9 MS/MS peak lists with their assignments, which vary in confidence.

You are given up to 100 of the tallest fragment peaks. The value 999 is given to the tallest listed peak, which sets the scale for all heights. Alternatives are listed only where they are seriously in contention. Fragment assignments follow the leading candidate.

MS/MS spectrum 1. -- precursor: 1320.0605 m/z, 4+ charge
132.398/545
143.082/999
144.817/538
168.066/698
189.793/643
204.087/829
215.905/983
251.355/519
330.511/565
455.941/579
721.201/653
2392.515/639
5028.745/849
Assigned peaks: no assignments
Rank 1: unidentified

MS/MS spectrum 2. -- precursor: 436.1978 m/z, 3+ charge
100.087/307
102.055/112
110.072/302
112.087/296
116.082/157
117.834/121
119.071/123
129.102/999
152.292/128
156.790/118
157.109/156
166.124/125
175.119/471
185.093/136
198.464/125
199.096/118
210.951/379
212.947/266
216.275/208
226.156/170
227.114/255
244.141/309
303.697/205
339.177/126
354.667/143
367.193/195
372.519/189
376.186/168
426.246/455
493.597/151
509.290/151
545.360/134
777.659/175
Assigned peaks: no assignments
Rank 1: no reliable match

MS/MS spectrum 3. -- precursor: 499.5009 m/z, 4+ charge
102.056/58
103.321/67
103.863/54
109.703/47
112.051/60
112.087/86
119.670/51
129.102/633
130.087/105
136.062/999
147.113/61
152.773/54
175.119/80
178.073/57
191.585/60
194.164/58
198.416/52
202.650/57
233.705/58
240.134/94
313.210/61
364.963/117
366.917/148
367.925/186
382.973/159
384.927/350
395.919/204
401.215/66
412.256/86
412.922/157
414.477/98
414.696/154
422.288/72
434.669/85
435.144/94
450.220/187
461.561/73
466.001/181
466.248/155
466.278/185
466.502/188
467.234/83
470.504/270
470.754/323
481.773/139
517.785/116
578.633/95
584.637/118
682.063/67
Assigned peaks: no assignments
Rank 1: no peptide assigned

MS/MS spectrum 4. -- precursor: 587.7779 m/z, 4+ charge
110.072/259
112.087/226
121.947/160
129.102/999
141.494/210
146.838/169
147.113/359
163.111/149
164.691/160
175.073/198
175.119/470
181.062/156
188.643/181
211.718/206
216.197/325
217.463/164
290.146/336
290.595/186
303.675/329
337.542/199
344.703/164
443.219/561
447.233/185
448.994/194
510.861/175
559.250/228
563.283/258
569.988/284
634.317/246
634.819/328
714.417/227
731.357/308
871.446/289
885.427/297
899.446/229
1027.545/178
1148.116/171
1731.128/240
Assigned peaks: no assignments
Rank 1: unknown

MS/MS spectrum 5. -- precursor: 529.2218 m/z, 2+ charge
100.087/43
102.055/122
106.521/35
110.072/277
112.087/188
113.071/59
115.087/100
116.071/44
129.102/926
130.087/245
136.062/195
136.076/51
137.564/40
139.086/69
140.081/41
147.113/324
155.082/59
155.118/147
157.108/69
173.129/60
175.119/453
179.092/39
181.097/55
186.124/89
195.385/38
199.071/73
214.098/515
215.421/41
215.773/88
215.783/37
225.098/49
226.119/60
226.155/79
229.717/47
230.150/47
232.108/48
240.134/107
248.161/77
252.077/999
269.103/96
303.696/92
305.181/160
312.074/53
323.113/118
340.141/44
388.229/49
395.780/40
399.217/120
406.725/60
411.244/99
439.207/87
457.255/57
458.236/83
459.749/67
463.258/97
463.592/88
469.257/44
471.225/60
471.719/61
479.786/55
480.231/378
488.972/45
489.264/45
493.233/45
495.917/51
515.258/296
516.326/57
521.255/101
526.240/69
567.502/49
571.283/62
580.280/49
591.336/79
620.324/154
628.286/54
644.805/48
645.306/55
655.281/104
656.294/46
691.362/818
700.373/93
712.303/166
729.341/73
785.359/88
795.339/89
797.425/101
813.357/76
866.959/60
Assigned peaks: no assignments
Rank 1: no reliable match

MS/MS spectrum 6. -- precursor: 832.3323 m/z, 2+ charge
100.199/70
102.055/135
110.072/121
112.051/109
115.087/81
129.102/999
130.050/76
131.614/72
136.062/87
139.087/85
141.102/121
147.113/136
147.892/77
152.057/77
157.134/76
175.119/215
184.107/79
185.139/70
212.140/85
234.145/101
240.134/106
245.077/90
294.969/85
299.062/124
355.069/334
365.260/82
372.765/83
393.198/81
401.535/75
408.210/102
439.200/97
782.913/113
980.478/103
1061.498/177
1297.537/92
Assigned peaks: no assignments
Rank 1: unidentified

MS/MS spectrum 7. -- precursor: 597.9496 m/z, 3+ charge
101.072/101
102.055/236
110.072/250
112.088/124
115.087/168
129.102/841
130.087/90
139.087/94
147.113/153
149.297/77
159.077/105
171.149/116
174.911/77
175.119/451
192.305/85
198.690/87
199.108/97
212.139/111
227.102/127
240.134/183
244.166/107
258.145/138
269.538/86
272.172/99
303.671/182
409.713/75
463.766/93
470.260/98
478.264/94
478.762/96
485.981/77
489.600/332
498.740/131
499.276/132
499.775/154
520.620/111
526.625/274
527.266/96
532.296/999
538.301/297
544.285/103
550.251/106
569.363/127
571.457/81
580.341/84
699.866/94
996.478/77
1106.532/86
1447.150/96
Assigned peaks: no assignments
Rank 1: unassigned

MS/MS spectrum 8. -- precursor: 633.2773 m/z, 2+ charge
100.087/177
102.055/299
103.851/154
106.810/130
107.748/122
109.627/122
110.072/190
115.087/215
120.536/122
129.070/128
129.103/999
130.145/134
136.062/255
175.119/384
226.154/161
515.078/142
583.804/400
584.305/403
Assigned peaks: no assignments
Rank 1: no confident match

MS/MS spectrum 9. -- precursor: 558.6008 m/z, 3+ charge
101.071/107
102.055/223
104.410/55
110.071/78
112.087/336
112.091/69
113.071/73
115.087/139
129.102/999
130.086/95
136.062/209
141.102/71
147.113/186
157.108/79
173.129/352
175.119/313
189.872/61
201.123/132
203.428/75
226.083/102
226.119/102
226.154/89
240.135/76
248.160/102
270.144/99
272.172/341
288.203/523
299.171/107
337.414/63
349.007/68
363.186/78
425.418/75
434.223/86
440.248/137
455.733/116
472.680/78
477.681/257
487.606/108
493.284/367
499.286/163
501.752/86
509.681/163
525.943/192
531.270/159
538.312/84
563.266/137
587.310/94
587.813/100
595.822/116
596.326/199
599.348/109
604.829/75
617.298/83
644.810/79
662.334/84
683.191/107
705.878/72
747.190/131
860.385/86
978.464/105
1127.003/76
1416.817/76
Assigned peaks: no assignments
Rank 1: no confident match

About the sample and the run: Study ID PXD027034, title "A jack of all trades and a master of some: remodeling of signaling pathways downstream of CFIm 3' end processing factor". The sample was taken from Homo sapiens. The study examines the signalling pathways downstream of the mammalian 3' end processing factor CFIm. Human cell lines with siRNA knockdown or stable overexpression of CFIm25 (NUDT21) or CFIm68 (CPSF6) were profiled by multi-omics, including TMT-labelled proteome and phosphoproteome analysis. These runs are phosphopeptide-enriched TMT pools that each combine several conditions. Recorded on Q Exactive HF.